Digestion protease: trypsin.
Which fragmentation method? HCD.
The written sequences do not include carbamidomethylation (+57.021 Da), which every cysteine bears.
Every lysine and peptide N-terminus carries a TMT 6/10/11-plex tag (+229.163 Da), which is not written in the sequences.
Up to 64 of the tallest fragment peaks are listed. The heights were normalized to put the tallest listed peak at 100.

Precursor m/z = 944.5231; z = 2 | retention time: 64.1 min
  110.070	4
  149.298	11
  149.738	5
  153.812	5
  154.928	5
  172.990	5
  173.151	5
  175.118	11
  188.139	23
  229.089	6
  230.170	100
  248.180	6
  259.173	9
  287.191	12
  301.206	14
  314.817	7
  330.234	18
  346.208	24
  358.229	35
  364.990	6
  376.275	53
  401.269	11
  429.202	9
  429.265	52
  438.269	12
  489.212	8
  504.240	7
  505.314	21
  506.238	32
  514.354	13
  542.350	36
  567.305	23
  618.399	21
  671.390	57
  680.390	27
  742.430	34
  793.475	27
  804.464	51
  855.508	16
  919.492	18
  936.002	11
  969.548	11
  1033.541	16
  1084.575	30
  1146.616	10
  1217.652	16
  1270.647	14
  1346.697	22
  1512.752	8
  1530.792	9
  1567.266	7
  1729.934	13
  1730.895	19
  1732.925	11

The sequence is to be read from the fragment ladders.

Precursor m/z 944.5231, charge 2+, neutral mass 1887.032 Da.

Here is the y series, read from the C-terminus and starting from water plus a proton (19.018):
y1 376.275: +357.257 = K(+229.16)
y2 505.314: +129.039 = tentatively E
y3 618.399: +113.085 = L/I
y? 804.464: +186.065 = a gap that may be W, or A + D, or E + G (this step gives no order)
y? 919.492: +115.028 = D
y? 1033.541: +114.049 = N
y? 1146.616: +113.075 = L/I
y? 1217.652: +71.036 = A
y? 1346.697: +129.045 = E
Difference between MH+ and the last y ion: 541.34 = residues not identified by this step

b ladder from the N-terminus, baseline proton = 1.007:
b1 287.191: +286.184 = G with the terminal +229.16
b2 358.229: +71.038 = A
b3 429.265: +71.036 = A
b4 542.350: +113.085 = L/I
b5 671.390: +129.040 = E
b6 742.430: +71.040 = A
b7 855.508: +113.078 = L/I
b8 969.548: +114.040 = N
b9 1084.575: +115.027 = D
b? 1270.647: +186.072 = a gap that may be W, or A + D, or E + G (this step gives no order)
Gap between the last b ion and the whole peptide (MH+, less water): 599.38 = residues not identified by this step

That gives GAALEALND(186.072 Da)L(129.039 Da)K; these steps do not settle the rest. Any L could be I.

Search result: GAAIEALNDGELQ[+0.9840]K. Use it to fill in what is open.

Gap 186.072 -> GE (186.064)
Gap 129.039 -> Q[+0.9840] (129.043)
Whole peptide: calculated 1887.036 Da, measured 1887.032.

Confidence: 0.99
Peak assignments: 376.275 [y1], 505.314 [y2], 618.399 [y3], 804.464 [y5], 919.492 [y6], 1033.541 [y7], 1146.616 [y8], 1217.652 [y9], 1346.697 [y10], 1530.792 [y12], 287.191 [b1], 358.229 [b2], 429.265 [b3], 542.350 [b4], 671.390 [b5], 742.430 [b6], 855.508 [b7], 969.548 [b8], 1084.575 [b9], 1270.647 [b11], 1512.752 [b13], 330.234 [a2], 401.269 [a3], 514.354 [a4], 936.002 [p-NH3^2], 230.170 [tag ion]